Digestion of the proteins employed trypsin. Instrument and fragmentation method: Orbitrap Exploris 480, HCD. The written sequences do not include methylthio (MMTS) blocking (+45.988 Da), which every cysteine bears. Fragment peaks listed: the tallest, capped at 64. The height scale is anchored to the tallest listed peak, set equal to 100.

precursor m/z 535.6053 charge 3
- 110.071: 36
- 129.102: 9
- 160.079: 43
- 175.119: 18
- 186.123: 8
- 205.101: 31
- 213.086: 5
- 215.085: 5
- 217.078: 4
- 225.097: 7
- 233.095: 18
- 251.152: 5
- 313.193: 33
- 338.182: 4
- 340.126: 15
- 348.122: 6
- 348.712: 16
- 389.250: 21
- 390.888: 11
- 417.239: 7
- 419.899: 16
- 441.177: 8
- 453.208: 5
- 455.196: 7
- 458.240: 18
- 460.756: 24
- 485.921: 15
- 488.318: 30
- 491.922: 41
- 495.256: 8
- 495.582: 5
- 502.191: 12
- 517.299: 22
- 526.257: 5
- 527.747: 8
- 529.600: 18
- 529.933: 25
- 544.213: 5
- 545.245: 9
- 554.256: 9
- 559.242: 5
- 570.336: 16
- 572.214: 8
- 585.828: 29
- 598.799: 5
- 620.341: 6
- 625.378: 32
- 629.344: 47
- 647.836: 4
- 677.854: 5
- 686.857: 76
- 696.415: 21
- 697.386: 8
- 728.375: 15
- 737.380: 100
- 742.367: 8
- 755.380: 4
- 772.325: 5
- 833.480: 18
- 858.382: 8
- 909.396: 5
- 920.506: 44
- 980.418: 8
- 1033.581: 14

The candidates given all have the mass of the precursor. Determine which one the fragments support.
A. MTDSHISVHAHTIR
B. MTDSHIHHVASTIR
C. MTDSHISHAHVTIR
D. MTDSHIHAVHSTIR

C, which is MTDSHISHAHVTIR.

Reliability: 99%
Fragment ions:
mz,ion
110.071,H immonium
175.119,y1
186.123,y3-H2O++
205.101,a2
215.085,b2-H2O
225.097,int(SH)
233.095,b2
251.152,int(HI)
313.193,y5++
338.182,int(SHI)
340.126,int(DSH)
348.122,b3
348.712,y6++
389.250,y3
417.239,y7++
419.899,y11+++
453.208,int(DSHI)
455.196,b8++
458.240,y12+++
460.756,y8++
488.318,y4
491.922,y13+++
517.299,y9++
529.600,parent-H2O+++
529.933,parent-NH3+++
559.242,b10++
572.214,b5
585.828,y10++
620.341,y11-H2O++
625.378,y5
629.344,y11++
677.854,y12-H2O++
686.857,y12++
696.415,y6
728.375,y13-H2O++
737.380,y13++
772.325,b7
833.480,y7
909.396,b8
920.506,y8
980.418,b9
1033.581,y9